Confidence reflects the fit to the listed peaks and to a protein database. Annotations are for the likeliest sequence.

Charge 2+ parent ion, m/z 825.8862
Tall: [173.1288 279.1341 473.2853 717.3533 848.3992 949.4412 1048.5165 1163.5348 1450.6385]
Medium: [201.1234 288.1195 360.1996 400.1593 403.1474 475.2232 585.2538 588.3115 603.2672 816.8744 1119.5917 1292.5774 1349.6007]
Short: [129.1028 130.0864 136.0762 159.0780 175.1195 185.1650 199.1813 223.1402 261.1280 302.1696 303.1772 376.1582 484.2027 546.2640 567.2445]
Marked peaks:
y1 +R: 175.1195
y3 +GA: 303.1772
y4 +G: 360.1996
y5 +L: 473.2853
y6 +D: 588.3115
y7 +E: 717.3533
y8 +M: 848.3992
y9 +T: 949.4412
y9++: 475.2232
y10 +V: 1048.5165
y11 +D: 1163.5348
y12 +E: 1292.5774
y13 +G: 1349.6007
y14 +T: 1450.6385
b2 +TV: 201.1234
b3 +T: 302.1696
b6 +GED: 603.2672
b6-H2O: 585.2538
a2: 173.1288
prec-H2O++: 816.8744
TG internal: 159.0780
TGE internal: 288.1195
TGED internal: 403.1474
Top candidate: TVTGEDVTMEDLGGAR
Estimated probability: 0.99
Could also be: none in contention
Error: +0.7 ppm; Explained intensity: 85%

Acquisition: The digestion used trypsin. Acquisition: HCD on Q Exactive.